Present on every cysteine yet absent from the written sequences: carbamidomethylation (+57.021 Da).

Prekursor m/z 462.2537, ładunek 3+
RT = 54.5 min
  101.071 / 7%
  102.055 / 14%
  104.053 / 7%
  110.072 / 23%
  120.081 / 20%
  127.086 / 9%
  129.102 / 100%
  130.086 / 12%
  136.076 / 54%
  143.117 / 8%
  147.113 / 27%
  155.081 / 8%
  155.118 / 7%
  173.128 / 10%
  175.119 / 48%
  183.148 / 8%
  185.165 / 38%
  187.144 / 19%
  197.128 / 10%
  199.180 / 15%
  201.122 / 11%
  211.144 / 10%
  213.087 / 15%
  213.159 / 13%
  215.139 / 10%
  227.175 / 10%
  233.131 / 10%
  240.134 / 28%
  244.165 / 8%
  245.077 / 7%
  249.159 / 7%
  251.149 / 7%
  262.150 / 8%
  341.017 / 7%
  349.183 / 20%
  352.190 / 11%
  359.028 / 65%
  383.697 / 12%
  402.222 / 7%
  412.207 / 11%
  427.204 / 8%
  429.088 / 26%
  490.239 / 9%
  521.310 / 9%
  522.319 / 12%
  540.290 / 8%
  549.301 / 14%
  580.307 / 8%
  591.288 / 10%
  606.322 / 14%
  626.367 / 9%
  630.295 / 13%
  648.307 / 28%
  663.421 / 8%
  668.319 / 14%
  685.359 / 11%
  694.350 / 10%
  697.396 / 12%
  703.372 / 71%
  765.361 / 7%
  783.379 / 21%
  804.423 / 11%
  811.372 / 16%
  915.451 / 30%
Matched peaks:
175.119  y1
262.150  y2
349.183  y3
549.301  y5
606.322  y6
703.372  y7
352.190  y7²⁺
915.451  y9
213.159  b2
685.359  y7-H2O
185.165  a2
102.055  E immonium
Candidates, best first:
* VLEKPDPGSLSSR (confidence 99%)
Matched intensity: 26% | Bond coverage: 8 of 12 | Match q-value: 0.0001 | Measured neutral mass: 1383.739 Da

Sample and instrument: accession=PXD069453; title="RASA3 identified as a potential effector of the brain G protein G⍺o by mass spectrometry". Organism: Mus musculus. The sample: material: whole brain lysate immunoprecipitate; treatment: anti-Gαo IP, GDP; dose: 100 µM nucleotide; extract: gel plug in-gel tryptic digest. The proteins were cleaved with trypsin. Data were collected on Q Exactive Plus.